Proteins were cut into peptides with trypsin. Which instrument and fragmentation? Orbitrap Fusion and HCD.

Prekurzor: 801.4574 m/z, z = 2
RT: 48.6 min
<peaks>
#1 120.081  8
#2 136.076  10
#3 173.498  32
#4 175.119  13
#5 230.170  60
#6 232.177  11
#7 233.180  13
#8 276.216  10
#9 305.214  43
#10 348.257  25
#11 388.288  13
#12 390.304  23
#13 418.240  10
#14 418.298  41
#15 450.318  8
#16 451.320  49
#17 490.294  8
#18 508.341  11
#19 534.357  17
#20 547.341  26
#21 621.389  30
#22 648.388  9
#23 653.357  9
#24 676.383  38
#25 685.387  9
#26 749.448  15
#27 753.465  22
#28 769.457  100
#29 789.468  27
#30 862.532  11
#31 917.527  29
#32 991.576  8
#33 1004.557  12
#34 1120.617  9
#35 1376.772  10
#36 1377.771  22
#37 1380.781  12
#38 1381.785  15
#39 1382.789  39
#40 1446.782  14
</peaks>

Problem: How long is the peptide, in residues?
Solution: The peptide has 8 residues.

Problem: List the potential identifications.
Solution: (tmtpro)-LEELQSM(ox)K(tmtpro)
Estimated probability: 99%

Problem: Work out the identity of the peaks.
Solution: 769.457 -> prec-CH4SO++; 451.320 -> y1; 305.214 -> tag ion; 418.298 -> b1; 676.383 -> b3; 621.389 -> y3-CH4SO; 917.527 -> b5; 789.468 -> b4; 547.341 -> b2; 390.304 -> a1; 534.357 -> y2-CH4SO; 749.448 -> y4-CH4SO; 1004.557 -> b6; 862.532 -> y5-CH4SO; 1120.617 -> y7-CH4SO; 685.387 -> y3; 648.388 -> a3; 991.576 -> y6-CH4SO

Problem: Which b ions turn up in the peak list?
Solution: b1, b2, b3, b4, b5 and b6.

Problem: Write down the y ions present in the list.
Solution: y1 and y3.

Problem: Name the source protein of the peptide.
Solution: Protein piccolo (Pclo, Q9JKS6), residues 3202 to 3209.

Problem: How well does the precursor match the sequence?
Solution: From the calculated m/z, 801.4568, an error of +0.7 ppm follows.